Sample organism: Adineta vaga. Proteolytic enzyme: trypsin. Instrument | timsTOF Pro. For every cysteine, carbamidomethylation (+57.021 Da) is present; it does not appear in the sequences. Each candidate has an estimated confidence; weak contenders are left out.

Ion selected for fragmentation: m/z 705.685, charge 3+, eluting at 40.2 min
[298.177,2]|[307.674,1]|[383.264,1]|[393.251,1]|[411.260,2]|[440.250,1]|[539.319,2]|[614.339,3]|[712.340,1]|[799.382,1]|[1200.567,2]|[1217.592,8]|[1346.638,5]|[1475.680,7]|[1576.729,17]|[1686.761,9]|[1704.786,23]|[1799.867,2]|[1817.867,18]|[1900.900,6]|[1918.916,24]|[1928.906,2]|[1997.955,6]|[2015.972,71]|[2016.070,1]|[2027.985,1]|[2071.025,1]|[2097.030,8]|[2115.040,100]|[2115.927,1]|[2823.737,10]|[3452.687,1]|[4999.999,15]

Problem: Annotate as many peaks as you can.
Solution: 614.339: y5; 307.674: y5 2+; 1217.592: y10; 1346.638: y11 +E; 1475.680: y12 +E; 1576.729: y13 +T; 1704.786: y14 +Q; 1817.867: y15 +I; 1918.916: y16 +T; 2015.972: y17 +P; 298.177: b3 +VPT; 411.260: b4 +I; 539.319: b5 +Q; 712.340: y6-NH3; 1200.567: y10-NH3; 1799.867: y15-H2O; 1900.900: y16-H2O; 1997.955: y17-H2O; 393.251: b4-H2O; 383.264: a4; 2115.040: parent; 440.250: internal-PTIQ

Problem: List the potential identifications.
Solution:
  VPTIQTEEPVYEDEGPRR - 99%

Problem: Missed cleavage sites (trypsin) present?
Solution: 1 missed, following R17.

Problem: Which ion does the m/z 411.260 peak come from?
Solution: Ion b4 is the peak at m/z 411.260: the first 4 residues (VPTI), charge 1+.

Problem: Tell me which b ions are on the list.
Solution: b3, b4 and b5.